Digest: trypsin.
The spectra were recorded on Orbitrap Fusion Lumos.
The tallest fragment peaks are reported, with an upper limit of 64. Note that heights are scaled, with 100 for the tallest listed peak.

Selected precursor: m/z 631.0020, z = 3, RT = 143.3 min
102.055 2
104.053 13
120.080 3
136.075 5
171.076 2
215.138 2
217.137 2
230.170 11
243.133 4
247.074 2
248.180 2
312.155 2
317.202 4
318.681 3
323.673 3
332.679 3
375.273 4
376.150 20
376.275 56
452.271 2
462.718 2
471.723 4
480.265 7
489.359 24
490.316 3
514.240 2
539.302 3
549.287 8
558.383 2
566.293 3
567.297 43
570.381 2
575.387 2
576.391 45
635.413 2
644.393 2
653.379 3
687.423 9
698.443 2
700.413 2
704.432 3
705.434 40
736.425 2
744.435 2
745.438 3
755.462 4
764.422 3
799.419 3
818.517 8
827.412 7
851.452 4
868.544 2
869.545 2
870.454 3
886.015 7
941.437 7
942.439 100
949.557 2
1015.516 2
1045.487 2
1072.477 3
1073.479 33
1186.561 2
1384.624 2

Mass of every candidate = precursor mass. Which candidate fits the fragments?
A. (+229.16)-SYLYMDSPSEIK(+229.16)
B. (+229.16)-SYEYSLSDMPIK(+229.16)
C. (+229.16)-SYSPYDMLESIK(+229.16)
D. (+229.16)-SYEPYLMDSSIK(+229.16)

C.

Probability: 99%
Ion assignments: y(1) +K(+229.16) (376.275) | y(2) +I (489.359) | y(3) +S (576.391) | y(4) +E (705.434) | y(5) +L (818.517) | y(6) +M (949.557) | b(1) +(+229.16)-S (317.202) | b(2) +Y (480.265) | b(3) +S (567.297) | b(5) +PY (827.412) | b(6) +D (942.439) | b(7) +M (1073.479) | b(8) +L (1186.561) | y(3)-H2O (558.383) | y(4)-H2O (687.423) | b(3)-H2O (549.287) | b(10)-H2O (1384.624) | a(2) (452.271) | a(3) (539.302) | a(5) (799.419) | a(7) (1045.487) | internal LE-CO (215.138) | internal LE (243.133) | internal DM (247.074) | internal PYD (376.150) | immonium E (102.055) | immonium M (104.053) | immonium Y (136.075) | cleaved tag (230.170)